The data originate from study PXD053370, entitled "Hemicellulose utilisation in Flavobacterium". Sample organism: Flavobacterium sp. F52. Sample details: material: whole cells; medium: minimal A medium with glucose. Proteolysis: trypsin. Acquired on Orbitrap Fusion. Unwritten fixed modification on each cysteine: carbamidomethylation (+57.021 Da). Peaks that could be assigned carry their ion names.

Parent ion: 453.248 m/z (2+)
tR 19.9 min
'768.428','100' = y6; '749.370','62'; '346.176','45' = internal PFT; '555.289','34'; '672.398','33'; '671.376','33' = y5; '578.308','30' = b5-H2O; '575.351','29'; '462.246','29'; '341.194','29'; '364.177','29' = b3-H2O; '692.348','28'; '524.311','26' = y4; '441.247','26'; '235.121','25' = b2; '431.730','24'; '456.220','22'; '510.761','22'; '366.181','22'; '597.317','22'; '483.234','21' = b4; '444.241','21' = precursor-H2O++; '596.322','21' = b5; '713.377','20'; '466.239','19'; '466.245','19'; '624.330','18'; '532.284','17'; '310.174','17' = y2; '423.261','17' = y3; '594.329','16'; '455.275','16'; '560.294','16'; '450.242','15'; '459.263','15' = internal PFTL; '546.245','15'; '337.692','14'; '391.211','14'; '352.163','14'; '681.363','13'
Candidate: HPFTLYK [0.99]
Calculated monoisotopic mass: 904.4807 Da | Measured neutral mass: 904.481 Da | Residues whose order the peaks leave open: Y6-K7
Another precursor seems to contribute: SKPHLNIGTIGHVDHGK [z=4] - y3 341.19, b4 450.24, y4 456.22, y5 555.29, y6 692.35, y7 749.37